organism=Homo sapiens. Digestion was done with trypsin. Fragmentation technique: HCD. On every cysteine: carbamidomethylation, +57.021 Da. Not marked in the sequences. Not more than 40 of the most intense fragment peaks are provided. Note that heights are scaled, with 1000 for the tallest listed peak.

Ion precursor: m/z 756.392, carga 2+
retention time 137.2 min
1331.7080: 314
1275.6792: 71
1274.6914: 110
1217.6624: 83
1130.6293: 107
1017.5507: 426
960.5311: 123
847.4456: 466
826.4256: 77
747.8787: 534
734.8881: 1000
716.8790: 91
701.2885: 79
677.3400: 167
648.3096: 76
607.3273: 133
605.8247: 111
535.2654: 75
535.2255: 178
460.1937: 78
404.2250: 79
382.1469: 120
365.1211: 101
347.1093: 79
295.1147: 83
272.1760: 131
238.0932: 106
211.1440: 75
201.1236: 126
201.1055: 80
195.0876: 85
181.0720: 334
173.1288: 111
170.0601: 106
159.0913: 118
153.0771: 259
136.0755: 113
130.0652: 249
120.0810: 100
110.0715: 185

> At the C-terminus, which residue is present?
Arginine, symbol R.

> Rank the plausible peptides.
1) (+43.01)-HGGSLGLGLAAMGTAR: 99%

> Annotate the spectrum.
110.0715: immonium H
153.0771: a1
173.1288: SL-CO internal
181.0720: b1
201.1236: SL internal
238.0932: b2
295.1147: b3
382.1469: b4
404.2250: y4
535.2654: y5
677.3400: y7
747.8787: parent-NH3^2+
847.4456: y9
960.5311: y10
1017.5507: y11
1130.6293: y12
1217.6624: y13
1274.6914: y14
1331.7080: y15

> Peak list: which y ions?
y4, y5, y7, y9, y10, y11, y12, y13, y14 and y15.

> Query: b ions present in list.
b1, b2, b3 and b4.